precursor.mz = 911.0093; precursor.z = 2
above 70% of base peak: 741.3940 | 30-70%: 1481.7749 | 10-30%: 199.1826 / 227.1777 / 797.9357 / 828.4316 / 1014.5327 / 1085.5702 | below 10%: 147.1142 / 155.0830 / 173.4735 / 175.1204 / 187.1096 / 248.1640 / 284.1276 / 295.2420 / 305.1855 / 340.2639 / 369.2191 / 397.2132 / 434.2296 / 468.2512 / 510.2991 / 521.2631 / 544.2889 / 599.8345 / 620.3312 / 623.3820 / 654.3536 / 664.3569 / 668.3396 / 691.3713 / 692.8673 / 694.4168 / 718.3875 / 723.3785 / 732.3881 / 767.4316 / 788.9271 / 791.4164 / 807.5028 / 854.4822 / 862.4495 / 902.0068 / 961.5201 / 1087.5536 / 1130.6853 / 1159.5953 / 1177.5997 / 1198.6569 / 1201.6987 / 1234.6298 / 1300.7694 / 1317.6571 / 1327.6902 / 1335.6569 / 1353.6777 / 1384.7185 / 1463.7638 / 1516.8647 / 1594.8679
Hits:
* LLLPGELAK[Carboxymethyl]HAVSEGTK 75%
Precursor neutral mass: 1820.004 Da
Fragment matches: 147.11 (y1), 248.16 (y2), 305.19 (y3), 434.23 (y4), 521.26 (y5), 620.33 (y6), 691.37 (y7), 828.43 (y8), 1014.53 (y9), 1085.57 (y10), 1198.66 (y11), 599.83 (y11^2), 1327.69 (y12), 664.36 (y12^2), 1384.72 (y13), 692.87 (y13^2), 1481.77 (y14), 741.39 (y14^2), 1594.87 (y15), 797.94 (y15^2), 854.48 (y16^2), 227.18 (b2), 340.26 (b3), 623.38 (b6), 807.50 (b8), 1130.69 (b10), 1201.70 (b11), 1300.77 (b12), 694.42 (b13^2), 1516.86 (b14), 1463.76 (y14-H2O), 732.39 (y14-H2O^2), 788.93 (y15-H2O^2), 199.18 (a2), 902.01 (p-H2O^2), 155.08 (internal PG), 187.11 (internal VS), 284.13 (internal PGE), 397.21 (internal LPGE), 468.25 (internal PGELA), 654.35 (internal PGELAK[Carboxymethyl])

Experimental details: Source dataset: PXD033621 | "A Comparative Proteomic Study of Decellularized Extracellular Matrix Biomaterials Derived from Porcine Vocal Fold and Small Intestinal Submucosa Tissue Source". Species sampled: Sus scrofa. Sample details: material: small intestinal submucosa; treatment: decellularized (commercial). Cleavage enzyme: trypsin. Measurements were performed with Orbitrap Fusion as the instrument.